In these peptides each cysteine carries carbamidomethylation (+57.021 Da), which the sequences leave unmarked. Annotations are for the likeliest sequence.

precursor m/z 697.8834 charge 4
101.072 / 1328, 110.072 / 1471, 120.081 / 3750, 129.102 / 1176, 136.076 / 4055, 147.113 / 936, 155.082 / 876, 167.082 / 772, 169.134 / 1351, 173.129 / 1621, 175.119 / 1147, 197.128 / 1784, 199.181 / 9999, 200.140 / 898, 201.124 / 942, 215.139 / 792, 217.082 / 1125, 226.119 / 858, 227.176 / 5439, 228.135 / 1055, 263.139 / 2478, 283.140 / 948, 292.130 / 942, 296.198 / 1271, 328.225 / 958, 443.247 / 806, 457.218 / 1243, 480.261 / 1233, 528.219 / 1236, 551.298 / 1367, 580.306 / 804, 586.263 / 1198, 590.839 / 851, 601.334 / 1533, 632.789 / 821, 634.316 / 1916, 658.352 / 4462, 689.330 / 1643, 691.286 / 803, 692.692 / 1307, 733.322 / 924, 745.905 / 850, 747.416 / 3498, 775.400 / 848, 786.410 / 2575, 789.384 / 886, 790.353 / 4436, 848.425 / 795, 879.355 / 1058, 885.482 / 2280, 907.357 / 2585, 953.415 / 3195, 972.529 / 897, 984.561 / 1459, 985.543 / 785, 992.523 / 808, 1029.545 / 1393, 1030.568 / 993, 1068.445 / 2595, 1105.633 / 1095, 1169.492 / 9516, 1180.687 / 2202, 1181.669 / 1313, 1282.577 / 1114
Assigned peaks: 101.072 = imm(Q) | 110.072 = imm(H) | 129.102 = a2 | 175.119 = y1 | 226.119 = b3-18 | 283.140 = internal QGP | 296.198 = internal VPV | 443.247 = y8^2 | 480.261 = b5 | 551.298 = b6 | 590.839 = y11^2 | 601.334 = y5 | 658.352 = y6 | 747.416 = b8 | 786.410 = y7 | 885.482 = y8 | 972.529 = b11 | 984.561 = y9 | 1029.545 = b12 | 1180.687 = y11
Best candidate: GVSHVAPVPGAGPGAAPSVPVVVQGPELSR
How sure: strong, 90%
Modified residues: none; Chemical formula: C124H202N36O37; Calculated monoisotopic mass: 2787.5032 Da; Precursor error: +0.5 ppm; Bond coverage: 12 of 29; From protein: Translation initiation factor eIF2B subunit delta (EIF2B4, A0A8V0Y8H7); Organism: Gallus gallus; Observed mass: 2787.504 Da; Order not shown by the fragments: G1-V5, P7-V8, P9-A11, P13-V19, P20-V21, P26-S29

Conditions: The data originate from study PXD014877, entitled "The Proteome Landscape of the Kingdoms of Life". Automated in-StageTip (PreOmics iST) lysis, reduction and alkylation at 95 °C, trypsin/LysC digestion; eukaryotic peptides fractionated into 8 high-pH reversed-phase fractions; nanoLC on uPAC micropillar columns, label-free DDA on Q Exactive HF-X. Sample details: organism: Gallus gallus; fraction: high-pH fraction 7. enzyme=trypsin. Fragmentation method: HCD.